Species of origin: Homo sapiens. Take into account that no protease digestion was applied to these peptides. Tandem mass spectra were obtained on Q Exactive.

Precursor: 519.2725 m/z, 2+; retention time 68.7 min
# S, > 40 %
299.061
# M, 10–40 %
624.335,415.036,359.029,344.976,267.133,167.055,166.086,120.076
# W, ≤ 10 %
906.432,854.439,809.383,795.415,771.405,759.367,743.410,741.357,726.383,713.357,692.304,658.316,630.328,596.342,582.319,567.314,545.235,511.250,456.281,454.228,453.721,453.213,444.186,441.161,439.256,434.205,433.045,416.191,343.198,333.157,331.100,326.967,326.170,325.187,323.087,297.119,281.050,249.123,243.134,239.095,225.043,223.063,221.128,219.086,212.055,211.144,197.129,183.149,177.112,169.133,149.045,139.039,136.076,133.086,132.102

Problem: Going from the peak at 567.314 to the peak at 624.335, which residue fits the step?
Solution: A difference of 57.021 is observed; it matches glycine (G), residue mass 57.021.

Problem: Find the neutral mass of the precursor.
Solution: Subtract 1.00728 from the m/z and multiply the result by 2: 1036.530 Da.

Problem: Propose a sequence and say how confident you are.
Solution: LPVEQGFTF
Estimated confidence: secure

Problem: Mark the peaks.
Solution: 166.086 (y1); 183.149 (a2); 211.144 (b2); 249.123 (y2-H2O); 267.133 (y2); 439.256 (b4); 453.213 (y4-H2O); 567.314 (b5); 596.342 (a6); 624.335 (b6); 743.410 (a7); 771.405 (b7); 809.383 (y7-H2O); 854.439 (b8-H2O); 906.432 (y8-H2O)